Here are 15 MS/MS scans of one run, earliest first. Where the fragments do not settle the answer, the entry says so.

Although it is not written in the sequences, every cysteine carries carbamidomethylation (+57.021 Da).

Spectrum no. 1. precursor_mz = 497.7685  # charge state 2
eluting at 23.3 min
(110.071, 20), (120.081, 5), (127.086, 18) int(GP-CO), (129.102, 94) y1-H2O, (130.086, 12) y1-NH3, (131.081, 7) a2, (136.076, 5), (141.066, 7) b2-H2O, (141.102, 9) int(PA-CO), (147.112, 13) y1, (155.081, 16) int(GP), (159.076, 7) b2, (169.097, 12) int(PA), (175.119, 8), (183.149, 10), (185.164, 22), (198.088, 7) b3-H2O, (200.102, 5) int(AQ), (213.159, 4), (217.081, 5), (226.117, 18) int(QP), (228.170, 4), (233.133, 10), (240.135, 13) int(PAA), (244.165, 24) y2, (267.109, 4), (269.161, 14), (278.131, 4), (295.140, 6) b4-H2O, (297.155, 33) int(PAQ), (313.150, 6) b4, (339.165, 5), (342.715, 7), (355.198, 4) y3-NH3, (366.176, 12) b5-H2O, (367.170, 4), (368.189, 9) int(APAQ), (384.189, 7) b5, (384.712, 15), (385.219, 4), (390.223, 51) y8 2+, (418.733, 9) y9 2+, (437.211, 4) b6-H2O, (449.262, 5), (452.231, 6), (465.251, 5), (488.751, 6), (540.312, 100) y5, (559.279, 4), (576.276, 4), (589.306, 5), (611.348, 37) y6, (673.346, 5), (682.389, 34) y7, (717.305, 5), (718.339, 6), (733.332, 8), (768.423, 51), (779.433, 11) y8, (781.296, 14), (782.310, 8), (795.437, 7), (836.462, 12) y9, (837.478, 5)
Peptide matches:
* ASGPAAPAQPK | 99%
Bond coverage: 7 of 10
Organism: Cricetulus griseus

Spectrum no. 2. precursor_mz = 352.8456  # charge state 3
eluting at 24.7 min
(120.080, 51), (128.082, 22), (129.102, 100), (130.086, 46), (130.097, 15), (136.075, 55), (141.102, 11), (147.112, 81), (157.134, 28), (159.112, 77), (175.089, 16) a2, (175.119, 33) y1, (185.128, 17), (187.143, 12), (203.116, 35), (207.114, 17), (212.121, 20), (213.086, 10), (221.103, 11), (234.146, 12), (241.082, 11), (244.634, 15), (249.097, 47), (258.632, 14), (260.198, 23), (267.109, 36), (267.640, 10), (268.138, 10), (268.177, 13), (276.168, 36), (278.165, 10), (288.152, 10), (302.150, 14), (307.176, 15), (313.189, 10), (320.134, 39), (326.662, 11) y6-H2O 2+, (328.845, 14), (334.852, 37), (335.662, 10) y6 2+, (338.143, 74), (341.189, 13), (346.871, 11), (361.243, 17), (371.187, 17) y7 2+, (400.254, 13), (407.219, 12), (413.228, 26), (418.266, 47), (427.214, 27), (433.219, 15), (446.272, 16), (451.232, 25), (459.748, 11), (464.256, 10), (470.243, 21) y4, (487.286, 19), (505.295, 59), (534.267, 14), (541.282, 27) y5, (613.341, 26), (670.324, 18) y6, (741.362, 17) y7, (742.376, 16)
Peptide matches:
* MALAEAHSAR | 90%
Bond coverage: 5 of 9
Probable second peptide in the scan: EHALTSGTIK (3+), giving 147.112: y1 | 260.198: y2 | 267.109: b2 | 338.143: b3 | 361.243: y3 | 418.266: y4 | 451.232: b4 | 505.295: y5

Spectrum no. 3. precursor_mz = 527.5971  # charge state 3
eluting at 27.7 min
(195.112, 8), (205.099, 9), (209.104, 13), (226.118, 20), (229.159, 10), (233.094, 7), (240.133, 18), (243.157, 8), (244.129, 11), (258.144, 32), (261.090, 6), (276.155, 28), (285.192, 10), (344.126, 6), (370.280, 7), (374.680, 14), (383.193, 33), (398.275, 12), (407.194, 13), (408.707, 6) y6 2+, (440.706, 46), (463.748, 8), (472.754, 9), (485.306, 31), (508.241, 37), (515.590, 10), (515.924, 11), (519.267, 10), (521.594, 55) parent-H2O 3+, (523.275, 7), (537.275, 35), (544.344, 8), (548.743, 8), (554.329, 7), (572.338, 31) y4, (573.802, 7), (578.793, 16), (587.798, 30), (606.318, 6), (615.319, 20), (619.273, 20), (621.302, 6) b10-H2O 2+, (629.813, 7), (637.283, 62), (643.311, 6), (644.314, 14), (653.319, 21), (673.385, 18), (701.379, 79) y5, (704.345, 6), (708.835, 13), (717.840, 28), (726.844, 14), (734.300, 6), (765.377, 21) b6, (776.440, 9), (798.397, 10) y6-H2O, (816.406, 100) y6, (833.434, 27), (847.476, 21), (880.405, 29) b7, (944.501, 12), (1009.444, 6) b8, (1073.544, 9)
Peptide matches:
* M(ox)DLLYLDEHLFR | 80%
* something unlisted | 20%

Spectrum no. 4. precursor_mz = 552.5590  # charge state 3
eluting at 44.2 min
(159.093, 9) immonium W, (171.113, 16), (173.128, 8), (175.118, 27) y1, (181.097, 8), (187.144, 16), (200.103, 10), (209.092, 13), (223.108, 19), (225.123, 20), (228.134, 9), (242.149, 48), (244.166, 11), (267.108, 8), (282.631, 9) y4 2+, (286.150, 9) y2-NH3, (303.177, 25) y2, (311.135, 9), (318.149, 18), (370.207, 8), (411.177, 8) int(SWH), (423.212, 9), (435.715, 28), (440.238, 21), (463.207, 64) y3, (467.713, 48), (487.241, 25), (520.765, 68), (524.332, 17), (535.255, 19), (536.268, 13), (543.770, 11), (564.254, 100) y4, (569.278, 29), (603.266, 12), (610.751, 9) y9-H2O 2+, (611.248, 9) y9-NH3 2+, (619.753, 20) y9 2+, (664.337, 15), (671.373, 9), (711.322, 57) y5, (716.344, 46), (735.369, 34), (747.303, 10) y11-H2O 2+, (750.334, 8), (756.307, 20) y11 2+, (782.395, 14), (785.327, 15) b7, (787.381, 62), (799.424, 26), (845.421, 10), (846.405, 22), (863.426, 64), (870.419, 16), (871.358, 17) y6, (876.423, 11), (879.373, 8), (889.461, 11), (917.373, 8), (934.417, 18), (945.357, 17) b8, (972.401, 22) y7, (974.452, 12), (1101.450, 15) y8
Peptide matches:
* GSSWHETCFTCQR | 99%
Bond coverage: 10 of 12
Organism: Cricetulus griseus
Probable second peptide in the scan: GLM(ox)AFEHQR (2+), giving 171.113: b2 | 318.149: b3 | 440.238: y3 | 569.278: y4 | 716.344: y5 | 787.381: y6 | 934.417: y7

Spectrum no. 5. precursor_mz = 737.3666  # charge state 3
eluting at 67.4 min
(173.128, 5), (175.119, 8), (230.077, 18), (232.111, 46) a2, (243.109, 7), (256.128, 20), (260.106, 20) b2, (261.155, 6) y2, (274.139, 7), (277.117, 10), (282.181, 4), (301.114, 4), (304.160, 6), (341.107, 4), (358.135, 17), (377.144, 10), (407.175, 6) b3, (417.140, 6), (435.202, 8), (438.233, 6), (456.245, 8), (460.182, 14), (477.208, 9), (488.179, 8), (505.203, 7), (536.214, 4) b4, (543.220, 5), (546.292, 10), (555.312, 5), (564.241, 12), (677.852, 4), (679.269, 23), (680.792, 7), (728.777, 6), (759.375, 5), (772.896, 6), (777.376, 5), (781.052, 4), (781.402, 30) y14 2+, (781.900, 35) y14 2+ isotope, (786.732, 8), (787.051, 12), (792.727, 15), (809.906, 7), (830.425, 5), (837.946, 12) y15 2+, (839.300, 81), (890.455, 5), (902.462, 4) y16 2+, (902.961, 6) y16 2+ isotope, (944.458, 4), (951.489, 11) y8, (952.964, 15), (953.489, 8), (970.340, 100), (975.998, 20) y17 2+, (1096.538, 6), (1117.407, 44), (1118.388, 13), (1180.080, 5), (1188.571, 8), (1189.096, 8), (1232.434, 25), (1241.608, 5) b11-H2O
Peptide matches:
* CVFELPAENAKPHDVEINK | 90%
Bond coverage: 6 of 18
Organism: Cricetulus griseus
Probable second peptide in the scan: GANDFMCDEMER (2+), giving 175.119: y1 | 243.109: b3 | 304.160: y2 | 358.135: b4 | 435.202: y3 | 505.203: b5 | 564.241: y4 | 679.269: y5 | 839.300: y6 | 970.340: y7 | 1117.407: y8 | 1232.434: y9

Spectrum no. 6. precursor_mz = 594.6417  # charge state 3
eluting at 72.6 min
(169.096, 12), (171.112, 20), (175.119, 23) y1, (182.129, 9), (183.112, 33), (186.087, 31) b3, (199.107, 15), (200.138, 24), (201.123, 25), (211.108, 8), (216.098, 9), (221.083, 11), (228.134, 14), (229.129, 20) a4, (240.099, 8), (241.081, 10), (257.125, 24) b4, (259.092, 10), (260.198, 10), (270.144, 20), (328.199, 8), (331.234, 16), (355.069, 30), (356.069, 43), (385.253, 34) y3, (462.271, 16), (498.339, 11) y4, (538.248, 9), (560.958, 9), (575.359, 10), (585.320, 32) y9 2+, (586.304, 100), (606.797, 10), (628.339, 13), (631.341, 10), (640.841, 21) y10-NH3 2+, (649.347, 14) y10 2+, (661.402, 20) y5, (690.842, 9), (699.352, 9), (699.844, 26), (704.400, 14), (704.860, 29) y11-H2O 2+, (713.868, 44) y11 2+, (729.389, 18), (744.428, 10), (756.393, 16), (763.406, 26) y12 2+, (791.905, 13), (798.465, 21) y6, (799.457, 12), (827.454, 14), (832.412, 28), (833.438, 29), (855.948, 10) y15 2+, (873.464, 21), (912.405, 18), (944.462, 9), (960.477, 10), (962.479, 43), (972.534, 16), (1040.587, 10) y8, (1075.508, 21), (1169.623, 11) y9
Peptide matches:
* AGGAVEQEELHYIPIR | 99%
Bond coverage: 12 of 15
Organism: Cricetulus griseus
Probable second peptide in the scan: QVEEEIMALK (2+), giving 228.134: b2 | 260.198: y2 | 331.234: y3 | 462.271: y4 | 575.359: y5 | 704.400: y6 | 833.438: y7 | 962.479: y8

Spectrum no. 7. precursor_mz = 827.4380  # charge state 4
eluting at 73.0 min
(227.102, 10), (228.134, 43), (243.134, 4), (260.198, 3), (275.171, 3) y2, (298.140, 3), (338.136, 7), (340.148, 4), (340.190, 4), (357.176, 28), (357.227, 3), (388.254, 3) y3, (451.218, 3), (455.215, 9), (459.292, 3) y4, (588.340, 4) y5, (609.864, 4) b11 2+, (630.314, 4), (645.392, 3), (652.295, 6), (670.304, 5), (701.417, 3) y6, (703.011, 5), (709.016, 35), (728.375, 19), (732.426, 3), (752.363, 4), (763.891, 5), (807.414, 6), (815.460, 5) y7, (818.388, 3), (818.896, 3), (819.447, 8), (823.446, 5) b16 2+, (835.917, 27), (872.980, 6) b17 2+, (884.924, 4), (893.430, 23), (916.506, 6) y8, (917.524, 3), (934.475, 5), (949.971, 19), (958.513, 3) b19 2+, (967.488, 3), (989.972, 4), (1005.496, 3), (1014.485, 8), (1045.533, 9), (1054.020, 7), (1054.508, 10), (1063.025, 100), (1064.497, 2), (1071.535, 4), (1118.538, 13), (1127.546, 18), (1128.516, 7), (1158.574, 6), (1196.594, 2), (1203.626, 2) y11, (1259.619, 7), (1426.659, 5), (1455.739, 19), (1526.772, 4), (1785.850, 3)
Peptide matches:
* KKPTPIQLNPTPDGSAVNGTSSAETNLEALQK | 90%
Bond coverage: 12 of 31
Organism: Cricetulus griseus

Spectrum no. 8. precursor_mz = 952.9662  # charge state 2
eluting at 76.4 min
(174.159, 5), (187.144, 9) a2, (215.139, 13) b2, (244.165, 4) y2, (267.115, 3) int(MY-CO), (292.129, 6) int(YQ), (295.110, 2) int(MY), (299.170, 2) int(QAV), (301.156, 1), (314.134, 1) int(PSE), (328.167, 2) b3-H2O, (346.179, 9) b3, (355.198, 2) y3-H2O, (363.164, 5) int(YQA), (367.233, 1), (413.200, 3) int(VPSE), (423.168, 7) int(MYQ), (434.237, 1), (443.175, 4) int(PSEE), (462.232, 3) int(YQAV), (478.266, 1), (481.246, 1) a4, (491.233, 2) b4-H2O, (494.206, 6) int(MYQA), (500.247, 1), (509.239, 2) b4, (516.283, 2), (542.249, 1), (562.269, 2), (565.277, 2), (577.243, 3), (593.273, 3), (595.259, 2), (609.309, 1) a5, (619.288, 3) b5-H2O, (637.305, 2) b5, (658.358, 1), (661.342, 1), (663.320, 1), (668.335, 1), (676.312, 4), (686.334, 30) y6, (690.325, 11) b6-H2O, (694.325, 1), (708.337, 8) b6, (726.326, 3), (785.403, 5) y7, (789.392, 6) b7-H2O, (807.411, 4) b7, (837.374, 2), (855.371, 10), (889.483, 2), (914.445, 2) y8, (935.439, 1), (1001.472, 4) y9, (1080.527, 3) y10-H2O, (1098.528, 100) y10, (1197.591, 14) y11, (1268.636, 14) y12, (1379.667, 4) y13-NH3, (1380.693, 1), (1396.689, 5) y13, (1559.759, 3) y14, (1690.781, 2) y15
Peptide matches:
* TIMYQAVPSEVPSEEPK | 99%
Bond coverage: 11 of 16

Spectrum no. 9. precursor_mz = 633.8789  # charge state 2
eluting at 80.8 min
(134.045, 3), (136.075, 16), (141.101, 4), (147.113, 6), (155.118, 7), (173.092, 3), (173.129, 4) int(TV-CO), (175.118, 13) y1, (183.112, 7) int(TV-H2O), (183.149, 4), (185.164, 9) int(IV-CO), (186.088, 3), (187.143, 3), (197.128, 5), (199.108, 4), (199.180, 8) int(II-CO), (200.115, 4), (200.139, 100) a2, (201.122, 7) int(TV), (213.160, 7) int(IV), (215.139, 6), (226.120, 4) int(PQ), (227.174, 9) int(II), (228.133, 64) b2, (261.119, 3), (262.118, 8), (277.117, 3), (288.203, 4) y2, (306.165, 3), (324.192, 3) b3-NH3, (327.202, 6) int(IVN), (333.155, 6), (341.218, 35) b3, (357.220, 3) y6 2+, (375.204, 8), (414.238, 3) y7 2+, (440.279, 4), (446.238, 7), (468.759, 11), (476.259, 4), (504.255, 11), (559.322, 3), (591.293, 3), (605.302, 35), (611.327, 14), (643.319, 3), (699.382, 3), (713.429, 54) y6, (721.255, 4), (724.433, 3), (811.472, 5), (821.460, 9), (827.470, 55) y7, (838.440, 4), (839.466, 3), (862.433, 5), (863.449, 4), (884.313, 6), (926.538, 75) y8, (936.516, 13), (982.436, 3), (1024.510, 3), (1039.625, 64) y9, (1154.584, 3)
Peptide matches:
* NIIVNPQTVLR | 99%
Bond coverage: 6 of 10
Organism: Cricetulus griseus

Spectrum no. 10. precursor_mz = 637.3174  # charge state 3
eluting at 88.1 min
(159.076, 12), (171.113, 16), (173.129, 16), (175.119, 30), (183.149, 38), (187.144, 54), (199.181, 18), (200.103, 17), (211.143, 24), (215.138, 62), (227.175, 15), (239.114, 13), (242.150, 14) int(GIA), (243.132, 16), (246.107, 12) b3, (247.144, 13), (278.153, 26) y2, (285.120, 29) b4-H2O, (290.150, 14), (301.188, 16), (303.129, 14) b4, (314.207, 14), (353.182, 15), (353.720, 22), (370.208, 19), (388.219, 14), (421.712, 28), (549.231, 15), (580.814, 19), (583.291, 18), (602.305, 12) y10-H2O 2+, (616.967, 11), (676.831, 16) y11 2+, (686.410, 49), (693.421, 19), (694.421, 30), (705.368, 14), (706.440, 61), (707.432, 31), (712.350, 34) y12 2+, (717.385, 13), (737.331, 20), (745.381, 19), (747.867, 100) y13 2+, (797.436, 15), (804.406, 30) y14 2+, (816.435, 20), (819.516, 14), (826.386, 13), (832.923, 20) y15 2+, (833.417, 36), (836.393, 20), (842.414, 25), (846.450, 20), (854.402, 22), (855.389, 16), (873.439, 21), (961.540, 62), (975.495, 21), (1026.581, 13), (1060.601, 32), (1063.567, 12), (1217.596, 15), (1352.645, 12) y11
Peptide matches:
* SGTGIAAMSVMRPEMIMK | 90%
Bond coverage: 6 of 17

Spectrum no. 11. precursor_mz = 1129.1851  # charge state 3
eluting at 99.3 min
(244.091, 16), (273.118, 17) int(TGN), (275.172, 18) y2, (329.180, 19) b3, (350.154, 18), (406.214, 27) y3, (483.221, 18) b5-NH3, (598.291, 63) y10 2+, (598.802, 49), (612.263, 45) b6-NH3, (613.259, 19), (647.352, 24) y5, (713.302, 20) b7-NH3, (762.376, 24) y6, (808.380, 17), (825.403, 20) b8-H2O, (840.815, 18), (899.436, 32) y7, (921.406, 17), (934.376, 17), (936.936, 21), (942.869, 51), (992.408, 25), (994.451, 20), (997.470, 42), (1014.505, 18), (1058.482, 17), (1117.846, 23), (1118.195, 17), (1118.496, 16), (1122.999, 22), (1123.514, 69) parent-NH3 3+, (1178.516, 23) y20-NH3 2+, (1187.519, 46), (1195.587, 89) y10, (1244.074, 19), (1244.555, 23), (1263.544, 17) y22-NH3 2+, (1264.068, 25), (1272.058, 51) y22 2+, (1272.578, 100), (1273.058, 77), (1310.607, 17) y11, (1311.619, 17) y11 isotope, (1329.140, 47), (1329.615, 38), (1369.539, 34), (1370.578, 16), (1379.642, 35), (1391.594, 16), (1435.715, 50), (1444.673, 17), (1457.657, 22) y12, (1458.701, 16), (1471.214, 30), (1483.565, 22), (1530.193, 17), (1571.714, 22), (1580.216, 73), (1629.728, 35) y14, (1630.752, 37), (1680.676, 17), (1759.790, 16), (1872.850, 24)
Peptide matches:
* QVTGNETLGLEEQDLEGDFDPAQHDQLMQK | 90%
Bond coverage: 11 of 29

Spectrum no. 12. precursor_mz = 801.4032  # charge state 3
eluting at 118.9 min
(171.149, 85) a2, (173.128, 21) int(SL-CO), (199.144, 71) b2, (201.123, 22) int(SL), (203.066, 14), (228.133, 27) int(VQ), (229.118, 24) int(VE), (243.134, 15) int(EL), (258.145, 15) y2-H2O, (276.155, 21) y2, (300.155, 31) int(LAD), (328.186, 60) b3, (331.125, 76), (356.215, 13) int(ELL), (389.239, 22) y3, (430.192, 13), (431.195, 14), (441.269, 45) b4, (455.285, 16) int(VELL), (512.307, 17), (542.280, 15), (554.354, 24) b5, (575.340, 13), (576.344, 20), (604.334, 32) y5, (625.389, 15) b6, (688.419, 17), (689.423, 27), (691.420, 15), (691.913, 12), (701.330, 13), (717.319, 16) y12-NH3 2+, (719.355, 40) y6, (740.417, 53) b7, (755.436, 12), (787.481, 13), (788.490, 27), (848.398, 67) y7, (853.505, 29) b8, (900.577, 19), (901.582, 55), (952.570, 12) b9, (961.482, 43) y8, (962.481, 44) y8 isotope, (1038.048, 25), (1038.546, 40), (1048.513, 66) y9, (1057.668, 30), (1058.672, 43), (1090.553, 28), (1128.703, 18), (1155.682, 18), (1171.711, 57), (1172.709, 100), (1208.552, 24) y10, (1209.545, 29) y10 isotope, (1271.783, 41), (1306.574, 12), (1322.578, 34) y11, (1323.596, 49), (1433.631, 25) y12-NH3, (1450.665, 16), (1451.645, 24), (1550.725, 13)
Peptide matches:
* VVELLADIVQNCSLEDSQIEK | 99%
Bond coverage: 17 of 20
Probable second peptide in the scan: SDQVNGVLVLSLLDK (2+), giving 203.066: b2 | 331.125: b3 | 430.192: b4 | 575.340: y5 | 688.419: y6 | 900.577: y8

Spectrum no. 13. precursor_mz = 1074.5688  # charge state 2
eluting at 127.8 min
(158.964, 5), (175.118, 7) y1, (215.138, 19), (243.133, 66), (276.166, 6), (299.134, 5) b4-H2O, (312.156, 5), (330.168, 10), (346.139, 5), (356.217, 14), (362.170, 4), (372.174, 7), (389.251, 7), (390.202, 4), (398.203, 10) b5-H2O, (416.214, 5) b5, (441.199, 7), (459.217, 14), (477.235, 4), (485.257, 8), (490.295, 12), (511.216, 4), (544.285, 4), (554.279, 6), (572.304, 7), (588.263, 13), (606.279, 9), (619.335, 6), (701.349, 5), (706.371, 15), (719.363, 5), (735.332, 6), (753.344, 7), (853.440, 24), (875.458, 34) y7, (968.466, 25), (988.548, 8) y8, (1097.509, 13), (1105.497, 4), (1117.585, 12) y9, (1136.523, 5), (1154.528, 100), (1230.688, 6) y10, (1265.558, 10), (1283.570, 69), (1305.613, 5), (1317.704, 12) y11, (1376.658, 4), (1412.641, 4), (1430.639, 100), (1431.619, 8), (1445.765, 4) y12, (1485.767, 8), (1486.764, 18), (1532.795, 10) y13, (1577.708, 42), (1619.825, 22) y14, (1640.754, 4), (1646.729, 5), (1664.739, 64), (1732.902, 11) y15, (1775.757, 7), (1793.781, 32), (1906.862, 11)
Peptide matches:
* GSATVISSQSIEIPLDDIFR | 90%
Bond coverage: 10 of 19
Probable second peptide in the scan: IEIESFFEGEDFSETLTR (2+), giving 243.133: b2 | 276.166: y2 | 356.217: b3 | 389.251: y3 | 485.257: b4 | 490.295: y4 | 706.371: y6 | 719.363: b6 | 853.440: y7 | 968.466: y8 | 1097.509: y9 | 1154.528: y10 | 1283.570: y11 | 1430.639: y12 | 1577.708: y13 | 1664.739: y14 | 1793.781: y15 | 1906.862: y16

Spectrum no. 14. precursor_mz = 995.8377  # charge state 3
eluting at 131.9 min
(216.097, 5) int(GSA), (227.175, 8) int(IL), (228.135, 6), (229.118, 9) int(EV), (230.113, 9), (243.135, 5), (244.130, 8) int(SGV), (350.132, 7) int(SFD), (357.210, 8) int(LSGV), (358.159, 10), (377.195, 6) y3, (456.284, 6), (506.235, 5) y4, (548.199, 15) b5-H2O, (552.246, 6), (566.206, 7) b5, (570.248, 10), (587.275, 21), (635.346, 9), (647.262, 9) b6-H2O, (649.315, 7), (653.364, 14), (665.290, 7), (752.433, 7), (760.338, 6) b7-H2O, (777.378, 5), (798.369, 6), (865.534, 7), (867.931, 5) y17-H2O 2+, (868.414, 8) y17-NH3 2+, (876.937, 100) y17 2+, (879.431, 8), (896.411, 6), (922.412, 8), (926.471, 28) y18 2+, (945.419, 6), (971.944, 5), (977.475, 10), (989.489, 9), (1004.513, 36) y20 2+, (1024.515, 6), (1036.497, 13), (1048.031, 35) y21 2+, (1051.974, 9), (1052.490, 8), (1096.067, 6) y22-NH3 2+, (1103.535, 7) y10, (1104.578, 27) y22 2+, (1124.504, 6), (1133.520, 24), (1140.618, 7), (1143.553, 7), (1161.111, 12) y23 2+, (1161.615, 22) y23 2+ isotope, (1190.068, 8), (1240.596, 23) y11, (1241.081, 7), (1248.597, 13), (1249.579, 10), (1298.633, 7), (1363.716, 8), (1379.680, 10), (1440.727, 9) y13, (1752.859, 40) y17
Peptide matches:
* ESSFDVILSGVVPGSASLHNAEVLAEMAR | 90%
Bond coverage: 12 of 28
Organism: Cricetulus griseus

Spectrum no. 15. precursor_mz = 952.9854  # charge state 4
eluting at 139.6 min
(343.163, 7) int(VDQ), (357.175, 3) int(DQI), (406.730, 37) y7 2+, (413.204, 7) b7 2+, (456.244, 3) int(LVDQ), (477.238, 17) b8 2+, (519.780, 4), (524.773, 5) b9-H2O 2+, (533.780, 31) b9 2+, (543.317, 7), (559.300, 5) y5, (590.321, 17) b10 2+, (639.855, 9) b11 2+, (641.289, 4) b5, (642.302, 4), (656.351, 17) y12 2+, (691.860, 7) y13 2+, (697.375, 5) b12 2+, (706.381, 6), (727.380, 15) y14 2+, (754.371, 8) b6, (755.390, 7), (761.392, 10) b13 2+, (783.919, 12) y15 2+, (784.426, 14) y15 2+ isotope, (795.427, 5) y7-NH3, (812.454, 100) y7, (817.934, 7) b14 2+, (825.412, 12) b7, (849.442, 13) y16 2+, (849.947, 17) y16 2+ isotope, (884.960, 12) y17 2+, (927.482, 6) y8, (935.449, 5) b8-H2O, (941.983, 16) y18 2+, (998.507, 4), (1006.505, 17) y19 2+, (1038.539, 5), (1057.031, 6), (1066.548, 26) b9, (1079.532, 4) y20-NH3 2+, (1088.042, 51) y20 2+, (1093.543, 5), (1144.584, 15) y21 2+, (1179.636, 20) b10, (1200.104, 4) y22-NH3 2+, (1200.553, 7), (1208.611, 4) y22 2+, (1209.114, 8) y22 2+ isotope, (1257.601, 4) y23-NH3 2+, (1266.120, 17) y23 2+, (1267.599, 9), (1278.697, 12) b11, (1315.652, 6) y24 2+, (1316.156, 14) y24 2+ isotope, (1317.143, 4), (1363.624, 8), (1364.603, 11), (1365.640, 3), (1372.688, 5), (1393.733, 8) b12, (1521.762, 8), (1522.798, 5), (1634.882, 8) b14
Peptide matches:
* EREPELAQLLVDQIYENAMIAAGLVDDPRPMVGR | 99%
Bond coverage: 21 of 33

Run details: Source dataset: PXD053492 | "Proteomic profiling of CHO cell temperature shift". The sample originates from Cricetulus griseus. Sample details: strain: CHO-K1 (monoclonal antibody producing); material: cells; medium: SFM-II; treatment: temperature shift to 31 °C. The digest was prepared with trypsin. The instrument was Orbitrap Eclipse, and the fragmentation method was HCD.